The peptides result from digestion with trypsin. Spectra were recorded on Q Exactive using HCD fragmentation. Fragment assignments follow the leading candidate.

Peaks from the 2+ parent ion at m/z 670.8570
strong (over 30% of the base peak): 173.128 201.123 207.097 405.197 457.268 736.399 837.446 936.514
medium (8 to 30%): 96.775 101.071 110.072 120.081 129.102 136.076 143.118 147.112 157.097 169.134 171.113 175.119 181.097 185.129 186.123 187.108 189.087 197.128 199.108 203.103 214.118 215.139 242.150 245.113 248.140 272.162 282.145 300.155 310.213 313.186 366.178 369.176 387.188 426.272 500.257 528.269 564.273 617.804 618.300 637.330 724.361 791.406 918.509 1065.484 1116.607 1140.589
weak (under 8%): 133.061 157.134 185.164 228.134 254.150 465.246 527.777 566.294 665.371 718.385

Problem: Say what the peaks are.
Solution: 110.072 (immonium H), 143.118 (internal VA-CO), 169.134 (internal VP-CO), 171.113 (internal VA), 173.128 (a2), 181.097 (internal PT-H2O), 189.087 (y2-H2O), 197.128 (internal VP), 199.108 (internal PT), 201.123 (b2), 203.103 (internal TT), 207.097 (y2), 254.150 (b3-H2O), 272.162 (b3), 282.145 (internal PTT-H2O), 300.155 (internal PTT), 310.213 (internal IVP), 366.178 (internal DHI), 387.188 (y4-H2O), 405.197 (y4), 465.246 (internal VDHI), 724.361 (b7), 736.399 (y7-H2O), 837.446 (b8), 918.509 (b9-H2O), 936.514 (b9), 1116.607 (b11-H2O), 1140.589 (y11)

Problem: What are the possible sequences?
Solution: TVATVDHIVPTTS, near certain, 99%

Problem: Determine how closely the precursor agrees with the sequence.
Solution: Compared with the calculated m/z (670.8564), the error amounts to +0.8 ppm.

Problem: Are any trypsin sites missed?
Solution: It has none.

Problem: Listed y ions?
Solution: y2, y4 and y11.